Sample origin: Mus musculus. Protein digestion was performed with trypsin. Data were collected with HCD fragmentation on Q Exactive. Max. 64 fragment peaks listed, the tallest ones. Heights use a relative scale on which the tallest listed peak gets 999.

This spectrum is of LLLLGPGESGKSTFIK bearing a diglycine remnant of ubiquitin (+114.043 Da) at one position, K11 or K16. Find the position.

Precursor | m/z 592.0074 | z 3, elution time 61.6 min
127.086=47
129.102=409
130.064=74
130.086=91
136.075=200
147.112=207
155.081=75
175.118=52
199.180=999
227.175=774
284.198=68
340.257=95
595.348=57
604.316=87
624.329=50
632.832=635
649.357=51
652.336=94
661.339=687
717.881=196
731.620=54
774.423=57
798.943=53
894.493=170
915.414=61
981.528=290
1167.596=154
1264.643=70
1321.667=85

K11 carries the modification: LLLLGPGESGK[GG]STFIK. y1 at 147.112 and y5 at 595.348: consistent with K11, not with K16.

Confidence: 99%
Peak identities:
- 127.09: int GP-CO
- 129.10: y1-H2O
- 130.09: y1-NH3
- 147.11: y1
- 155.08: int GP
- 199.18: a2
- 227.18: b2
- 284.20: int LLG
- 340.26: b3
- 595.35: y5
- 632.83: y11++
- 652.34: y12-H2O++
- 661.34: y12++
- 717.88: y13++
- 774.42: y14++
- 894.49: y7
- 981.53: y8
- 1167.60: y10
- 1264.64: y11
- 1321.67: y12